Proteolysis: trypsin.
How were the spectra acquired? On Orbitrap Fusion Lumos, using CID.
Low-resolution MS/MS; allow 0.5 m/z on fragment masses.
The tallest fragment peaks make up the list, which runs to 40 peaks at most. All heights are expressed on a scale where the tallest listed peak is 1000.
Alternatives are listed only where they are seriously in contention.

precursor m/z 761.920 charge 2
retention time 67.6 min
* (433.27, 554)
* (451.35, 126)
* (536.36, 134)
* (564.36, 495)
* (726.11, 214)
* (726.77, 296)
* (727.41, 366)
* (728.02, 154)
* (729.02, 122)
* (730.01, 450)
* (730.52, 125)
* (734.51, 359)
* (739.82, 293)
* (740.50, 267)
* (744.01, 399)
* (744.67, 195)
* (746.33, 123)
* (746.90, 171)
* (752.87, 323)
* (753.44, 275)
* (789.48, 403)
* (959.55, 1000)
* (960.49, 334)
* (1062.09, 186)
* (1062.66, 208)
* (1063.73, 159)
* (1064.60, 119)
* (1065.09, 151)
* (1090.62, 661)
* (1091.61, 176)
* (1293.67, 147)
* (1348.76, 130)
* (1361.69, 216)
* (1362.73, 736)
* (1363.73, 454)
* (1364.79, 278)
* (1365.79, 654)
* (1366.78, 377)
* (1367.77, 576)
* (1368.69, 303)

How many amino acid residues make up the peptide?
Residues: 10.

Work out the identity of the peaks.
433.27: b1 | 536.36: y4 or a2 | 564.36: b2 | 734.51: y6 | 752.87: precursor-18^2 | 789.48: b4 | 959.55: y8 | 960.49: y8 13C | 1090.62: y9 | 1091.61: y9 13C | 1348.76: b9

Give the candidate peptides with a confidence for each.
[+304.2071]-QMPQPTFTLR
Estimated confidence: 99%
Alternative assignments: none in contention